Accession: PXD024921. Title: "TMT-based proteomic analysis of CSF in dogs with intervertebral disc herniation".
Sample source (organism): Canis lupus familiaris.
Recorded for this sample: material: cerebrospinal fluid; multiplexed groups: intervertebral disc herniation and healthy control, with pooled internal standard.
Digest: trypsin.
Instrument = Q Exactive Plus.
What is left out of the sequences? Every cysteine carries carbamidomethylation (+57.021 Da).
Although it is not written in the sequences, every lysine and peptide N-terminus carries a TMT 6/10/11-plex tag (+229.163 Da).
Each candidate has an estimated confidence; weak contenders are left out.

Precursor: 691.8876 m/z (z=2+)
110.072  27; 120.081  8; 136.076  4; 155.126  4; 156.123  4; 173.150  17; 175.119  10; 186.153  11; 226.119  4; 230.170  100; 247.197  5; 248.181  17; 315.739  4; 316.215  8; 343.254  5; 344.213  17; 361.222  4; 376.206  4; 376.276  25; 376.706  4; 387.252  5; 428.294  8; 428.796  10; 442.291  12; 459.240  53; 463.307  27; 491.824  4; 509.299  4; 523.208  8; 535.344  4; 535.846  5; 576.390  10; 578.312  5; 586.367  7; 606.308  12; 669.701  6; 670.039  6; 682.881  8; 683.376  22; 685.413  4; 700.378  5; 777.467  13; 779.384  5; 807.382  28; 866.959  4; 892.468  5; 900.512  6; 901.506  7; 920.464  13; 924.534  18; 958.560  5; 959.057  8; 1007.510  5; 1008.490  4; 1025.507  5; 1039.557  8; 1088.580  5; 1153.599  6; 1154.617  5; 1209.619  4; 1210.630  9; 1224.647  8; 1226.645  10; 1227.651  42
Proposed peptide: NDFSNISK [99%]
PTMs: only the fixed ones | Formula: C55[13C]8H101N13[15N]2O19 | Monoisotopic mass: 1381.7607 Da | Intensity explained: 53% | Backbone bonds with an ion: 6 of 7 | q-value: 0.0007 | Stretches of unproven order: S4-N5
Peak identities: 120.081: F immonium | 230.170: intact tag | 316.215: a1 | 344.213: b1 | 376.276: y1 | 459.240: b2 | 463.307: y2 | 576.390: y3 | 578.312: a3 | 606.308: b3 | 682.881: precursor-H2O(2+) | 683.376: precursor-NH3(2+) | 777.467: y5 | 779.384: a5 | 807.382: b5 | 892.468: a6 | 920.464: b6 | 924.534: y6 | 1039.557: y7